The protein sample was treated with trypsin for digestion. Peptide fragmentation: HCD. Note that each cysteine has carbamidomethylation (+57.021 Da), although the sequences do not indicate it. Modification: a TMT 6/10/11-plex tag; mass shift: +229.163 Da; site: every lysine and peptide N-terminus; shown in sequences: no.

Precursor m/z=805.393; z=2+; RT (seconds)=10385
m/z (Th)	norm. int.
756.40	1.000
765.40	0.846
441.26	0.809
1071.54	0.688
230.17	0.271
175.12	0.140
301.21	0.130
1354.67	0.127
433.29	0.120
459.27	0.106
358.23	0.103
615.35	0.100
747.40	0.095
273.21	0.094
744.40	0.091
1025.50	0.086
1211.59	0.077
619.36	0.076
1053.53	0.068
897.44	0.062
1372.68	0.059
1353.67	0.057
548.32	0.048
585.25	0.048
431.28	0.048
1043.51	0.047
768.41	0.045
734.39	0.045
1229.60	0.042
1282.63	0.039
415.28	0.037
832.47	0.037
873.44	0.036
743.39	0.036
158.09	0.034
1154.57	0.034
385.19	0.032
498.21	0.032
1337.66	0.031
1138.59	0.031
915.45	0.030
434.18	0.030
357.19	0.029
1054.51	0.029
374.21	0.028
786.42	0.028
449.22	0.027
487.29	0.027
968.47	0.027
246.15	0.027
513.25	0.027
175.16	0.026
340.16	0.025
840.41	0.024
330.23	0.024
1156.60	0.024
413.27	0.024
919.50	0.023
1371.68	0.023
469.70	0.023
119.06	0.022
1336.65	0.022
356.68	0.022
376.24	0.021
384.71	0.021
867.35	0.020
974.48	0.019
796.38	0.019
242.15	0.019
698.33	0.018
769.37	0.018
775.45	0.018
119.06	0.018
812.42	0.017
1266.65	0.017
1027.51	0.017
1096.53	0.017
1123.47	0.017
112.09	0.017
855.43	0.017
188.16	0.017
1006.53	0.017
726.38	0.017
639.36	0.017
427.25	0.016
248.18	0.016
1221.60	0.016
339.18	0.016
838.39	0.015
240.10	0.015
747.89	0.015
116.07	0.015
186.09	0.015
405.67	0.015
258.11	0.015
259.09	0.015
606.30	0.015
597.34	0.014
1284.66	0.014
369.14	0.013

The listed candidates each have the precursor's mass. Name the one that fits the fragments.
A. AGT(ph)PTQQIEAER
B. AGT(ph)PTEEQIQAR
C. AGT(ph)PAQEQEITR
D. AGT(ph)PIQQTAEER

Which one? B, AGT(ph)PTEEQIQAR.

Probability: 99%
What each peak is: 175.12 -> y1 | 246.15 -> y2 | 374.21 -> y3 | 487.29 -> y4 | 615.35 -> y5 | 744.40 -> y6 | 873.44 -> y7 | 974.48 -> y8 | 1071.54 -> y9 | 301.21 -> b1 | 358.23 -> b2 | 1123.47 -> b8 | 158.09 -> y1-NH3 | 357.19 -> y3-NH3 | 726.38 -> y6-H2O | 855.43 -> y7-H2O | 1053.53 -> y9-H2O | 1054.51 -> y9-NH3 | 1154.57 -> y10-H3PO4 | 1211.59 -> y11-H3PO4 | 606.30 -> y11-H3PO4²⁺ | 441.26 -> b3-H3PO4 | 639.36 -> b5-H3PO4 | 768.41 -> b6-H3PO4 | 897.44 -> b7-H3PO4 | 1025.50 -> b8-H3PO4 | 1138.59 -> b9-H3PO4 | 1266.65 -> b10-H3PO4 | 273.21 -> a1 | 330.23 -> a2 | 756.40 -> parent-H3PO4²⁺ | 796.38 -> parent-H2O²⁺ | 240.10 -> internal-EQ-H2O | 242.15 -> internal-QI | 258.11 -> internal-EQ | 259.09 -> internal-EE | 585.25 -> internal-PTEEQ | 698.33 -> internal-PTEEQI | 112.09 -> imm(R-NH3) | 230.17 -> whole tag